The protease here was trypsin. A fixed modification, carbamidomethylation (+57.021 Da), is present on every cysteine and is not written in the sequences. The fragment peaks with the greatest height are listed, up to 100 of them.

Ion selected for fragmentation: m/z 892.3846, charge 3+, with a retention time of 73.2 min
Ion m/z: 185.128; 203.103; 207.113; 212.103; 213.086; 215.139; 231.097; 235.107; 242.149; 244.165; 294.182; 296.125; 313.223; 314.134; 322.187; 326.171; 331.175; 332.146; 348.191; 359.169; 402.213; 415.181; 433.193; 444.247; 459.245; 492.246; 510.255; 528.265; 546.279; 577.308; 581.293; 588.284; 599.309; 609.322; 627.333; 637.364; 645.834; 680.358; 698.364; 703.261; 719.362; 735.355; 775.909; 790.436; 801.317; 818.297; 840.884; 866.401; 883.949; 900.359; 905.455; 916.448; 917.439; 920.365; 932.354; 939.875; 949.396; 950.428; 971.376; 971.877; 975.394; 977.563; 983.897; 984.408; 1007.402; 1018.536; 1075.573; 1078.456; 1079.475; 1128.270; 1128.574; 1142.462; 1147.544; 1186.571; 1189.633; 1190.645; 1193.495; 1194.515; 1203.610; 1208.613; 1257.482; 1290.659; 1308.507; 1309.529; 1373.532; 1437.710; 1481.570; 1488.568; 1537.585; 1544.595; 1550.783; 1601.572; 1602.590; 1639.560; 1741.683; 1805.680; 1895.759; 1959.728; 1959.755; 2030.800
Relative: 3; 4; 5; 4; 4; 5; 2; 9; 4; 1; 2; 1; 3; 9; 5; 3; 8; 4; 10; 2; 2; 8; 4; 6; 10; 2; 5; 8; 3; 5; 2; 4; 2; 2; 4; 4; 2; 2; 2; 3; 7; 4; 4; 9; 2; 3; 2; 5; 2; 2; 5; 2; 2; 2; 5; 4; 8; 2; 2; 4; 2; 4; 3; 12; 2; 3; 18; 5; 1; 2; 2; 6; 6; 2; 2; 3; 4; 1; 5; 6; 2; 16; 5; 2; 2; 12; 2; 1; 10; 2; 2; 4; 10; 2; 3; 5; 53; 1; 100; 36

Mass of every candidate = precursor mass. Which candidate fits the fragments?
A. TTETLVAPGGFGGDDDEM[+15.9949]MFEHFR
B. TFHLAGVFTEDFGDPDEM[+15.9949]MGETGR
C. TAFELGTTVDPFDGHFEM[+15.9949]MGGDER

A, that is, TTETLVAPGGFGGDDDEM[+15.9949]MFEHFR.

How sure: 95%
Competing matches: TTETLVAPGGFGGDDDEMM[+15.9949]FEHFR (5%)
Marked peaks (first sequence): 203.103 = b2; 212.103 = int PGG; 314.134 = b3-H2O; 322.187 = y2; 332.146 = b3; 359.169 = int PGGF; 415.181 = b4-H2O; 433.193 = b4; 459.245 = y3; 528.265 = b5-H2O; 546.279 = b5; 588.284 = y4; 627.333 = b6-H2O; 698.364 = b7-H2O; 735.355 = y5; 801.317 = y13 2+; 866.401 = y6; 971.376 = y17-H2O 2+; 971.877 = y17-NH3 2+; 1007.402 = y18-NH3 2+; 1142.462 = y8; 1257.482 = y9; 1544.595 = y12; 1601.572 = y13; 1741.683 = y15-CH4SO; 1805.680 = y15; 1895.759 = y17-CH4SO; 1959.755 = y17; 2030.800 = y18
Likely also present: SFLFSQGLDGRPWFK (2+, m/z 892.96): 235.107 = b2; 294.182 = y2; 348.191 = b3; 790.436 = y6; 1075.573 = y9; 1208.613 = b11; 1290.659 = y11